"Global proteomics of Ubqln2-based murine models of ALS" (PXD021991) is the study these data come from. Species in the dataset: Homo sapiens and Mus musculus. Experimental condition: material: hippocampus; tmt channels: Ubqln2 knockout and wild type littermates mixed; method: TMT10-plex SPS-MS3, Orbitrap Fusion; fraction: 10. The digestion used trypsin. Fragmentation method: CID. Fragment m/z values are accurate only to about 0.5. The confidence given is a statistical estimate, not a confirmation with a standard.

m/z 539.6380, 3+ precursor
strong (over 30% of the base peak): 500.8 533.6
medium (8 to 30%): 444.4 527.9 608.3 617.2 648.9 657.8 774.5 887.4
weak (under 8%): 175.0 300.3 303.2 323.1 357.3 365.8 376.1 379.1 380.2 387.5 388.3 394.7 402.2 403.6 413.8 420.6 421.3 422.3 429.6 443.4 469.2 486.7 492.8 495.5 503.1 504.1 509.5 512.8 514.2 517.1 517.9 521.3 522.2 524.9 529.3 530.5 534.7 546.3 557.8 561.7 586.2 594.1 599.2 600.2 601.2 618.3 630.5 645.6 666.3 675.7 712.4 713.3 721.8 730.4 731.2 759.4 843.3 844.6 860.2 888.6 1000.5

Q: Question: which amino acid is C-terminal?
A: R, arginine.

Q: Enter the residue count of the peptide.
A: 12 amino acid residues.

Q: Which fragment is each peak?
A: 175.0 is y1 +R; 303.2 is y2 +Q; 402.2 is y3 +V; 503.1 is y4 +T; 617.2 is y5 +N; 730.4 is y6 +L; 843.3 is y7 +L; 422.3 is y7++; 774.5 is b5; 887.4 is b6 +L; 444.4 is b6++; 500.8 is b7++ +L; 557.8 is b8++ +N; 608.3 is b9++ +T; 657.8 is b10++ +V; 721.8 is b11++ +Q; 648.9 is b10-H2O++; 533.6 is precursor-H2O+++; 504.1 is y4 13C; 618.3 is y5 13C; 731.2 is y6 13C

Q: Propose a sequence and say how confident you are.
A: [TMT6plex]-VGC[Carbamidomethyl]VELLNTVQR
Probability correct: 0.99

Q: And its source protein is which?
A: Metallophosphoesterase domain-containing protein 1 (MPPED1, O15442, Homo sapiens), residues 262 to 273 (shared; other genes: 3).

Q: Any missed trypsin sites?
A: It has none.

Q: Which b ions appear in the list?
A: b5, b6, b7, b8, b9, b10 and b11.

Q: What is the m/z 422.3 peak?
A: m/z: 422.3 | Ion: y7++ | Description: the last 7 residues (LLNTVQR), charge 2+